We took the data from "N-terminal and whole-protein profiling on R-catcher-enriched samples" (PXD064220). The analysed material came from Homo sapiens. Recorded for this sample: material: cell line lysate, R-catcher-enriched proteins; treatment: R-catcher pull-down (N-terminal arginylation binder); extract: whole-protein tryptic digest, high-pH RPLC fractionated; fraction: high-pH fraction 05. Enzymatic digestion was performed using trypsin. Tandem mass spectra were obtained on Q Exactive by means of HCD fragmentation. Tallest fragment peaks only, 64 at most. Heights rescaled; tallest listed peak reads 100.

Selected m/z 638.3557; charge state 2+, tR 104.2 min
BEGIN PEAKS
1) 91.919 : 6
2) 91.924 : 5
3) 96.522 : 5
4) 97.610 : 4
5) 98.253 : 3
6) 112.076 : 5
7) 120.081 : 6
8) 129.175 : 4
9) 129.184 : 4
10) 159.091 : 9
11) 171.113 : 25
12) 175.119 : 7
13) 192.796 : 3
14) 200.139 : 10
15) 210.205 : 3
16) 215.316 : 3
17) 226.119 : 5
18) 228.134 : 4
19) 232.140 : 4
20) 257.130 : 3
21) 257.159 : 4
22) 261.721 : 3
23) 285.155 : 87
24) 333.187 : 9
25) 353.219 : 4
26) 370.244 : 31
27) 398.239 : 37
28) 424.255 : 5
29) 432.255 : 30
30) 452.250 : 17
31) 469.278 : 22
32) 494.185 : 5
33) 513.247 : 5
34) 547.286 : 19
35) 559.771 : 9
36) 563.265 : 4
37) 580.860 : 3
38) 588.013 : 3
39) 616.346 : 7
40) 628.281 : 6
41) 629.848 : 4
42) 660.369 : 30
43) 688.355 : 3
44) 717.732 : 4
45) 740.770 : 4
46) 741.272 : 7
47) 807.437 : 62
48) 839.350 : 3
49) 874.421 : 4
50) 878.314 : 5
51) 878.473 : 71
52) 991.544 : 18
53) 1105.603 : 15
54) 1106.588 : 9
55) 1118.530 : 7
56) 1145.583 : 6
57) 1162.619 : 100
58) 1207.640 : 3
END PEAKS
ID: LGGLQFDKELR
Estimated confidence: firm
Calculated mass: 1274.6983 Da | Matched intensity: 40% | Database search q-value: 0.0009 | Protein: Conserved oligomeric Golgi complex subunit 4 (COG4, Q9H9E3) | Organism: Homo sapiens
Assigned peaks: immonium F at 120.081 | b2 at 171.113 | y1 at 175.119 | a3 at 200.139 | b3 at 228.134 | b5-17 at 452.250 | b5 at 469.278 | b6 at 616.346 | p-17(2+) at 629.848 | y5 at 660.369 | y6 at 807.437 | y9 at 1105.603 | y10 at 1162.619